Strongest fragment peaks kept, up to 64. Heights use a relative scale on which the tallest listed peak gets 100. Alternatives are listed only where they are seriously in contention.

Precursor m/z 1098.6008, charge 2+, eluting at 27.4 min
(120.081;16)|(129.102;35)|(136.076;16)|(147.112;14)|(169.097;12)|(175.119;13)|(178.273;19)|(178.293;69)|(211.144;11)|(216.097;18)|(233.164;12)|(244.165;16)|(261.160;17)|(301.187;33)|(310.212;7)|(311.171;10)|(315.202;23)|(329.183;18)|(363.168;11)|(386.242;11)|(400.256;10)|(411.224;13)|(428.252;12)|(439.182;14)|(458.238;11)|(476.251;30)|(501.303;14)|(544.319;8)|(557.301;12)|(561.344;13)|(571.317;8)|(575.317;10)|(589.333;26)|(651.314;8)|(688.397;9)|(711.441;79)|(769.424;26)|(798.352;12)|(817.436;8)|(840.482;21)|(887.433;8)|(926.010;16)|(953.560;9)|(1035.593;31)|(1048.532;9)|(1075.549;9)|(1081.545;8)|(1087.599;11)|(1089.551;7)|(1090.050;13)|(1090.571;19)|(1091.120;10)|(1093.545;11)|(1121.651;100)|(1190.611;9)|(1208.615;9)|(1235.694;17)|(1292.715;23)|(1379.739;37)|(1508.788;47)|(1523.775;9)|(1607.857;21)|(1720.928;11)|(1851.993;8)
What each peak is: y1 +K (147.112), y2 +P (244.165), y3 +G (301.187), y4 +V (400.256), y5 +T (501.303), y7 +PL (711.441), y8 +E (840.482), y9 +L (953.560), y11 +PA (1121.651), y12 +N (1235.694), y13 +G (1292.715), y14 +S (1379.739), y15 +E (1508.788), y16 +V (1607.857), y17 +L (1720.928), b2 +LF (261.160), b4 +SQ (476.251), b5 +L (589.333), b6 +V (688.397), b7 +E (817.436), b10 +SGN (1075.549), y1-H2O (129.102), b4-H2O (458.238), b5-H2O (571.317), a2 (233.164), int. PA (169.097), int. PL (211.144), int. SQ (216.097), int. SQL-H2O (311.171), int. SQL (329.183), int. FSQ (363.168), int. PALE (411.224), int. SQLV (428.252), imm F (120.081)
Candidate peptides: {"LFSQLVESGNPALEPLTVGPK": 0.99}
Formula: C100H162N24O31
Bond coverage: 16 of 20
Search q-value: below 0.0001
From protein: Gametogenetin-binding protein 2 (Ggnbp2, Q5SV77)
Protein positions: 99-119
Observed mass: 2195.187 Da
Residues whose order the peaks leave open: L1-F2, S3-Q4, P11-A12, P15-L16

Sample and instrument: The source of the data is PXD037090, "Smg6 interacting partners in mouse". The sample under study is from Mus musculus. Conditions of this sample: material: chromatoid body from testis; genotype: Smg6 germ-cell conditional knockout (Ngn3-Cre); extract: DDX4 immunoprecipitation (chromatoid body isolation). The protein sample was treated with trypsin for digestion. MS/MS on LTQ Orbitrap Elite, fragmentation by HCD.